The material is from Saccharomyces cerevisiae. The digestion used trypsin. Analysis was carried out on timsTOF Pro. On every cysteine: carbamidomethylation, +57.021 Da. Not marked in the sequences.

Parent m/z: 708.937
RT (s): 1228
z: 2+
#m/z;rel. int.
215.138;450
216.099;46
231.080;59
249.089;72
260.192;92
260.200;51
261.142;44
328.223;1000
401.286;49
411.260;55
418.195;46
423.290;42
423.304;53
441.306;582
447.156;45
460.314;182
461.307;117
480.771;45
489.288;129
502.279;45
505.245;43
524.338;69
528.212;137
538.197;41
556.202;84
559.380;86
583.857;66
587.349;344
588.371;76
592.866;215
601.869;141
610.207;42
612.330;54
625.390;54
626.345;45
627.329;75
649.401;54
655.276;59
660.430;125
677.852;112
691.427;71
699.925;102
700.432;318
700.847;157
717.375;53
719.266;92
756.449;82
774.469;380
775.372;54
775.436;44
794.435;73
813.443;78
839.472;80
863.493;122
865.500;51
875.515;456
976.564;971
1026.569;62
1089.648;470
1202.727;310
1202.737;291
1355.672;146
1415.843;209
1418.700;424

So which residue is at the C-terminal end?
Lysine, symbol K.

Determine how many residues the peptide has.
The peptide has 13 residues.

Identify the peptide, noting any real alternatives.
TIILTTNTVSILK - 0.99

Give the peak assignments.
- 328.223: b(3)
- 976.564: y(9)
- 441.306: b(4)
- 1089.648: y(10)
- 875.515: y(8)
- 215.138: b(2)
- 774.469: y(7)
- 1202.737: y(11)
- 592.866: y(11)-H2O(2+)
- 460.314: y(4)
- 601.869: y(11)(2+)
- 660.430: y(6)
- 699.925: prec-H2O(2+)
- 559.380: y(5)
- 524.338: b(5)-H2O
- 625.390: b(6)-H2O
- 649.401: y(12)-H2O(2+)
- 260.200: y(2)
- 418.195: int TTNT
- 216.099: int TN

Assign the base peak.
mz=328.223; ion=b(3); description=the first 3 residues (TII), charge 1+

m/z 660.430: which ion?
The peak at m/z 660.430 is assigned to y(6), which represents the last 6 residues (TVSILK), charge 1+.

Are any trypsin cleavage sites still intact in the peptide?
None present.